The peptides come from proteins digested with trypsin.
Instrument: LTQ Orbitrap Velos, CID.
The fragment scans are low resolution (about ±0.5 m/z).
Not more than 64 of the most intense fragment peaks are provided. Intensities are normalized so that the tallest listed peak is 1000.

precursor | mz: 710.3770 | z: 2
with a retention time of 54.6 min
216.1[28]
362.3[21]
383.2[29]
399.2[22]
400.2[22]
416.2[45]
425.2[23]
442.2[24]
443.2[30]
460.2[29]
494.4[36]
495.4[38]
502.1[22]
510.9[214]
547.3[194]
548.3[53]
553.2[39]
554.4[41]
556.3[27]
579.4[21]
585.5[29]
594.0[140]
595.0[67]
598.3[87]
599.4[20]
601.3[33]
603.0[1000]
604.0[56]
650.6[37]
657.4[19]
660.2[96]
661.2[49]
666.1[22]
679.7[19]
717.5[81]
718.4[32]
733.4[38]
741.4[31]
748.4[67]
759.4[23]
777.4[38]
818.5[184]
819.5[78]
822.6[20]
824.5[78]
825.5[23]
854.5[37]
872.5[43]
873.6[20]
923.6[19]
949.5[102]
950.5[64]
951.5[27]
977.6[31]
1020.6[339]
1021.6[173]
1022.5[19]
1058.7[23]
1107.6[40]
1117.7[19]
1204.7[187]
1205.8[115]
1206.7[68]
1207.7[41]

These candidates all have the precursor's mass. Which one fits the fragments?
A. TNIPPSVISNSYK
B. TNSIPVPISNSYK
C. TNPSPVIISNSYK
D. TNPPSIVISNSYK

The answer is C. Tally of matched b and y ions: 7 for A, 9 for B, 13 for C and 10 for D.

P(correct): 0.99
Fragment assignments: 216.1 -> b2+, 383.2 -> b4-NH3+, 400.2 -> b4+, 510.9 -> y9++, 554.4 -> y10++, 579.4 -> b6-NH3+, 594.0 -> y11-H2O++, 598.3 -> y5+, 599.4 -> y5+ iso1, 603.0 -> y11++, 660.2 -> y12++, 822.6 -> b8+, 824.5 -> y7+, 825.5 -> y7+ iso1, 1020.6 -> y9+, 1021.6 -> y9+ iso1, 1107.6 -> y10+, 1204.7 -> y11+, 1205.8 -> y11+ iso1